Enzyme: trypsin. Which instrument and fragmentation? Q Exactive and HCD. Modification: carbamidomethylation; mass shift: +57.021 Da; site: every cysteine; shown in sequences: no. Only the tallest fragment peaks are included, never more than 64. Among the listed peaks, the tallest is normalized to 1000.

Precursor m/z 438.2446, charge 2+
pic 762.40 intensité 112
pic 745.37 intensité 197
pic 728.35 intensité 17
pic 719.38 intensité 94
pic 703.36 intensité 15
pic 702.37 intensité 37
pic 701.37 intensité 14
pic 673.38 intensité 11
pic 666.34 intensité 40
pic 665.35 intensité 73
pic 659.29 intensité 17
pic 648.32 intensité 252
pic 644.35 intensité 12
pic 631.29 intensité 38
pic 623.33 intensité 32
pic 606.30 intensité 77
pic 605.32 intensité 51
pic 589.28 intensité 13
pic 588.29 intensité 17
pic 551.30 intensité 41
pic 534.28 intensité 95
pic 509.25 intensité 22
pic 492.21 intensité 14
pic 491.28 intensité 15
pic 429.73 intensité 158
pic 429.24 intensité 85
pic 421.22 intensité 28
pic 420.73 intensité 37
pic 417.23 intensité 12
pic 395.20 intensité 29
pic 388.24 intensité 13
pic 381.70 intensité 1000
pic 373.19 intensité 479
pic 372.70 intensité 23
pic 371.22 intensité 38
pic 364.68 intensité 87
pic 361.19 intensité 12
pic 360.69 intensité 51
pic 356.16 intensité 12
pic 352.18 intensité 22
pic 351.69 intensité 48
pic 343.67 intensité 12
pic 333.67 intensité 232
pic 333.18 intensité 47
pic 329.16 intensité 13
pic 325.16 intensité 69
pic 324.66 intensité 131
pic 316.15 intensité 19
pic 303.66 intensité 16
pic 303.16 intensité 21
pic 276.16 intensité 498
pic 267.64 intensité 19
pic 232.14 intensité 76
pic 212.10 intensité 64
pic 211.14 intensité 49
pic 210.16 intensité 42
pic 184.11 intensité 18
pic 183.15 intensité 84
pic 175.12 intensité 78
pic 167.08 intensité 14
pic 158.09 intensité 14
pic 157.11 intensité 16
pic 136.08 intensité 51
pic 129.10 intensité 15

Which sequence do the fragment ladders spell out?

Neutral precursor mass: 874.475 Da, from m/z 438.2446 at charge 2+.

Here is the y series, read from the C-terminus and starting from water plus a proton (19.018):
y1 175.12: +156.10 = R
y2 232.14: +57.02 = G
y3 388.24: +156.10 = R
y4 551.30: +163.06 = Y
y5 665.35: +114.05 = N
y6 762.40: +97.05 = P
Difference between MH+ and the last y ion: 113.08 = L/I

Reading from the N-terminal end, the b series starts at a proton (1.007):
b2 211.14: +210.13 = a mass that would fit L/I + P
b? 644.35: +433.21 = unidentified residues
b? 701.37: +57.02 = G
Interval from the last b ion to the full peptide (MH+ less H2O): 156.10 = R

The matched sequence, LPNYRGR, has a theoretical mass of 874.477 Da. Caveat: nothing in these steps tells L from I.

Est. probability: 99%
Fragment matches: imm. Y = 136.08 | y1-H2O+ = 157.11 | y1-NH3+ = 158.09 | y1+ = 175.12 | a2+ = 183.15 | internal PN-CO = 184.11 | b2+ = 211.14 | internal PN = 212.10 | y2+ = 232.14 | y4-NH3++ = 267.64 | y4++ = 276.16 | y5-NH3++ = 324.66 | y5++ = 333.18 | y3-NH3+ = 371.22 | y6-NH3++ = 373.19 | y6++ = 381.70 | y3+ = 388.24 | precursor-H2O++ = 429.24 | precursor-NH3++ = 429.73 | y4-NH3+ = 534.28 | y4+ = 551.30 | internal PNYRG = 588.29 | b5+ = 644.35 | y5-NH3+ = 648.32 | y5+ = 665.35 | a6+ = 673.38 | b6+ = 701.37 | y6-NH3+ = 745.37 | y6+ = 762.40